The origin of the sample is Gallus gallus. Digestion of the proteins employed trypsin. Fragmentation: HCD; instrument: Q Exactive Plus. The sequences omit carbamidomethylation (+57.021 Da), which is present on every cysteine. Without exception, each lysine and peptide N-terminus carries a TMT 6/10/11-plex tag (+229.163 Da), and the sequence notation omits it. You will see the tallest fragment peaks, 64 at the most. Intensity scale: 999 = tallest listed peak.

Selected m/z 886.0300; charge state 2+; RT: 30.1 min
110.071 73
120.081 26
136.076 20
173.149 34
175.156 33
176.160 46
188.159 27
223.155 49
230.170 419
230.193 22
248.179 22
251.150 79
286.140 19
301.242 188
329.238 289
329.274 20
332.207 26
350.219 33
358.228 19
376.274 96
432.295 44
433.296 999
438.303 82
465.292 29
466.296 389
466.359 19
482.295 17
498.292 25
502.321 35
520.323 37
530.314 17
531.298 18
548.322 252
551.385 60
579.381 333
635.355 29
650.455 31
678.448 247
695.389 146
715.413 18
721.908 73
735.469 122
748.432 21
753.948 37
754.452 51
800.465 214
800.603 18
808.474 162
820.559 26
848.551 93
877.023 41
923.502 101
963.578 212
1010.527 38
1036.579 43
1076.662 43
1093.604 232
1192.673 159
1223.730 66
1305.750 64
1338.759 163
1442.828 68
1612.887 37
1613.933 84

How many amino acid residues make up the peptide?
Number of residues: 12.

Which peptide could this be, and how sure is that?
VHLVGIDIFN(+0.98)GK
Estimated confidence: 0.99

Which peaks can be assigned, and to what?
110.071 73 H immonium
120.081 26 F immonium
136.076 20 ?
173.149 34 ?
175.156 33 ?
176.160 46 ?
188.159 27 ?
223.155 49 internal HL-28
230.170 419 intact tag
230.193 22 ?
248.179 22 ?
251.150 79 internal HL
286.140 19 internal GID
301.242 188 a1
329.238 289 b1
329.274 20 ?
332.207 26 ?
350.219 33 internal HLV
358.228 19 ?
376.274 96 y1
432.295 44 ?
433.296 999 y2
438.303 82 a2
465.292 29 ?
466.296 389 b2
466.359 19 ?
482.295 17 b7^2
498.292 25 ?
502.321 35 ?
520.323 37 ?
530.314 17 y3-18
531.298 18 y3-17
548.322 252 y3
551.385 60 a3
579.381 333 b3
635.355 29 ?
650.455 31 a4
678.448 247 b4
695.389 146 y4
715.413 18 ?
721.908 73 y11^2
735.469 122 b5
748.432 21 ?
753.948 37 ?
754.452 51 ?
800.465 214 ?
800.603 18 ?
808.474 162 y5
820.559 26 a6
848.551 93 b6
877.023 41 prec-18^2
923.502 101 y6
963.578 212 b7
1010.527 38 ?
1036.579 43 y7
1076.662 43 b8
1093.604 232 y8
1192.673 159 y9
1223.730 66 b9
1305.750 64 y10
1338.759 163 b10
1442.828 68 y11
1612.887 37 ?
1613.933 84 ?